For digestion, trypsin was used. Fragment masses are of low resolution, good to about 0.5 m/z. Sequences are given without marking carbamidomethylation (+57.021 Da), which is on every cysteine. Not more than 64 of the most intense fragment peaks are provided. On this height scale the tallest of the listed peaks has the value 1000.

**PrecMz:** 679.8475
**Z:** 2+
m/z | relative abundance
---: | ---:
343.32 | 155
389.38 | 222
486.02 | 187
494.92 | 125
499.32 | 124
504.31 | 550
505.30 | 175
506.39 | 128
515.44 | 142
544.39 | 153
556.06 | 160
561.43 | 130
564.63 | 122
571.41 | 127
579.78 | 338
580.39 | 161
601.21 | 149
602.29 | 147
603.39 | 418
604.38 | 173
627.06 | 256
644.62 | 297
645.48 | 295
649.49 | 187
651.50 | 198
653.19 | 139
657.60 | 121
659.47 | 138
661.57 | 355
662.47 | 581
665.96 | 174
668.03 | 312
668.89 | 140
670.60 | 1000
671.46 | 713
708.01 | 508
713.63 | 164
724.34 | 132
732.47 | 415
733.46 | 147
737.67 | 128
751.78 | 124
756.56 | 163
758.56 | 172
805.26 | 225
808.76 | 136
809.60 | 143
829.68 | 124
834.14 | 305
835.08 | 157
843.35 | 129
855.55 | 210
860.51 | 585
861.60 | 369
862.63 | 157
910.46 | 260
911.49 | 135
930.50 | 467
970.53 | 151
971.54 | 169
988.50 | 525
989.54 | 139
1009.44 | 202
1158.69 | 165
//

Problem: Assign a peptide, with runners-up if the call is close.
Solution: {"AEGLQQEVDTLR": 0.99}

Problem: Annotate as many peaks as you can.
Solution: a4 at 343.32, y3 at 389.38, y8²⁺ at 494.92, b5 at 499.32, y4 at 504.31, y4 isotope at 505.30, y10²⁺ at 579.78, y5 at 603.39, y5 isotope at 604.38, y11²⁺ at 644.62, p-H2O²⁺ at 670.60, y6 at 732.47, y6 isotope at 733.46, b8 at 855.55, y7 at 860.51, y7 isotope at 861.60, b9 at 970.53, y8-NH3 at 971.54, y8 at 988.50, y8 isotope at 989.54, y10 at 1158.69